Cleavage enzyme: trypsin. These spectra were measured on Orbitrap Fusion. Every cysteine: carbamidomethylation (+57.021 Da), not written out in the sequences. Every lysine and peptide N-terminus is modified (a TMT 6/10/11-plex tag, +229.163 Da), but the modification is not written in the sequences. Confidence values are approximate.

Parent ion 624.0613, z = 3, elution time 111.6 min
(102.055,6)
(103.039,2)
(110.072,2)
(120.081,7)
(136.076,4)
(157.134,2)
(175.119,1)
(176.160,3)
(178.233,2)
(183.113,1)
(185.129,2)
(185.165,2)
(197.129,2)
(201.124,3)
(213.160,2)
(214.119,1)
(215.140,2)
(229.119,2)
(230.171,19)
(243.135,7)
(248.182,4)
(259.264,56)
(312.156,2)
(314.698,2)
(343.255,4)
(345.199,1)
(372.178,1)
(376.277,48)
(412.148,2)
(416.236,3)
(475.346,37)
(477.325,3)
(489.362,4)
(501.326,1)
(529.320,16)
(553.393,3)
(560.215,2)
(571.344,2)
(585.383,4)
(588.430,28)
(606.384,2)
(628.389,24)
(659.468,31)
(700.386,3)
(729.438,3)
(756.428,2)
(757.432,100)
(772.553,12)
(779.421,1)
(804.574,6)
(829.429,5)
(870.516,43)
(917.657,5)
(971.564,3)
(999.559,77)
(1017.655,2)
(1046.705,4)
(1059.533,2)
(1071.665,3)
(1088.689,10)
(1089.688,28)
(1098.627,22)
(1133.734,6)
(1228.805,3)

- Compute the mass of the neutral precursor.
  Result 1869.162 Da; calc: (m/z − 1.00728) × 3.

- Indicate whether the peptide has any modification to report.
  Modifications to report: none.

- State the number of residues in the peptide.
  A total of 13 residues.

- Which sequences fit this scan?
  DALVEIEVIALVK - high

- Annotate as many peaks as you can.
  102.055  imm E
157.134  internal AL-28
185.129  internal AL
185.165  internal LV-28
201.124  internal VE-28
213.160  internal LV
215.140  internal EI-28
229.119  internal VE
230.171  whole tag
243.135  internal EI
345.199  b1
372.178  internal EIE
376.277  y1
416.236  b2
475.346  y2
501.326  a3
529.320  b3
588.430  y3
628.389  b4
659.468  y4
729.438  a5
757.432  b5
772.553  y5
870.516  b6
971.564  a7
999.559  b7
1098.627  b8

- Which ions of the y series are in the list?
  y1, y2, y3, y4 and y5.

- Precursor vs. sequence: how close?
  Calculated m/z: 624.0604; error: +1.5 ppm.

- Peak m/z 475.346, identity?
  The identity of the m/z 475.346 peak is y2: the last 2 residues (VK), charge 1+.